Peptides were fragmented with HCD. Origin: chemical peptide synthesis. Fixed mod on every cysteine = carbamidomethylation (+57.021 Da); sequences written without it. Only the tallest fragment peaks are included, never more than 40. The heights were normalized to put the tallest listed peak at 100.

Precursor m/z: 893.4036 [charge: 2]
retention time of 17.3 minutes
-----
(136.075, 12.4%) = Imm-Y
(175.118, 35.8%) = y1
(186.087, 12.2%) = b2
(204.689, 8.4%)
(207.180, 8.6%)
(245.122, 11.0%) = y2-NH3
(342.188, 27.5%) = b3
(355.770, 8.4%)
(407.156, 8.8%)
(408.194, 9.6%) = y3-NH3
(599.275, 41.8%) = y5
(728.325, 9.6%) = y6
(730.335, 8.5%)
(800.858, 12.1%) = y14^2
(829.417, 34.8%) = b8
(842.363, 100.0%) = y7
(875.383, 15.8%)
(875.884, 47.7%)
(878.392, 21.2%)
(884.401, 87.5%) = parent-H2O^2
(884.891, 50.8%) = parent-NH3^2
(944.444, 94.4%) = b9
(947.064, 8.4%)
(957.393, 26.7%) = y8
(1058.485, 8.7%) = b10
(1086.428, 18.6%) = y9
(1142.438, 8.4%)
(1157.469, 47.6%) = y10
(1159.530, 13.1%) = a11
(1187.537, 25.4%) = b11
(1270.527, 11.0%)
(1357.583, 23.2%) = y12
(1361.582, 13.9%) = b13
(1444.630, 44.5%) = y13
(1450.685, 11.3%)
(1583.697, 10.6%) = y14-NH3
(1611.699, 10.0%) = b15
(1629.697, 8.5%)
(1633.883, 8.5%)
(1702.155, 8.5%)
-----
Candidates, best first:
1. GQRSSLAEDNESSYSR - firm, 99%
Modifications: none
Formula: C70H112N24O31
Mass error: +0.1 ppm
Intensity explained: 80%
Backbone bonds with an ion: 11 of 15
Residues the ladder does not order: G1-Q2, S5-L6, Y14-S15